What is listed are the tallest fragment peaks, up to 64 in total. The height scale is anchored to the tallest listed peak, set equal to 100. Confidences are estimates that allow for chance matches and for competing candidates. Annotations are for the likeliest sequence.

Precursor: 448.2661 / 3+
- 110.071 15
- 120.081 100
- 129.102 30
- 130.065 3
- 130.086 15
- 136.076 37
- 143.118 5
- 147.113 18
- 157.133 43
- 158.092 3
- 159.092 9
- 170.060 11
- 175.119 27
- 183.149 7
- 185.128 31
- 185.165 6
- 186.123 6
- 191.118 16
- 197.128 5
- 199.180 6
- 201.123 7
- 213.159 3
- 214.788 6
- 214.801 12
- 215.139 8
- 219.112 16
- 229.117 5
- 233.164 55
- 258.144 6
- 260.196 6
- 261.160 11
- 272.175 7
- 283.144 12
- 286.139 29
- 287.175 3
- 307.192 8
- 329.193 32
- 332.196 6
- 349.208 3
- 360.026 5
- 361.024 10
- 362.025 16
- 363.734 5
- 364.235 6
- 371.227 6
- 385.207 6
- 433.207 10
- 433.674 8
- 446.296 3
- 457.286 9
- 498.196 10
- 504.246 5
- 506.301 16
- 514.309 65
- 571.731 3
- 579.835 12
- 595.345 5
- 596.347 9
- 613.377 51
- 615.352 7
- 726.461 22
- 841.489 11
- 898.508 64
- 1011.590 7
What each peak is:
ion	m/z
y1	175.119
y3	329.193
y4	457.286
y5	514.309
y6	613.377
y6(2+)	307.192
y7	726.461
y7(2+)	363.734
y8	841.489
y9	898.508
y10	1011.590
y10(2+)	506.301
y11(2+)	579.835
y12(2+)	615.352
b2	185.128
b3	332.196
y1-NH3	158.092
y6-NH3	596.347
a2	157.133
int. IV-CO	185.165
int. GK	186.123
int. AF-CO	191.118
int. DI-CO	201.123
int. IV	213.159
int. AF	219.112
int. DI	229.117
int. FI-CO	233.164
int. FI	261.160
int. IGD	286.139
int. GDIV	385.207
int. FIGD	433.207
imm. F	120.081
Hits:
1) LAFIGDIVGKPGR	50%
2) IAFIGDIVGKPGR	50%

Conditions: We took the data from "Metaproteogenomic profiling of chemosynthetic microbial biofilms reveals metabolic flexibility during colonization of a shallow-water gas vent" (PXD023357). Conditions of this sample: organism: microbial mat metagenome (Epsilon- and Gammaproteobacteria); material: filamentous microbial biofilm; setting: shallow-water marine gas vent, about 3 m depth; extract: total protein, Laemmli buffer and urea, in-gel trypsin digest; method: label-free nanoLC-MS/MS, C18, Q Exactive HF, data-dependent acquisition. Protein cleavage by trypsin.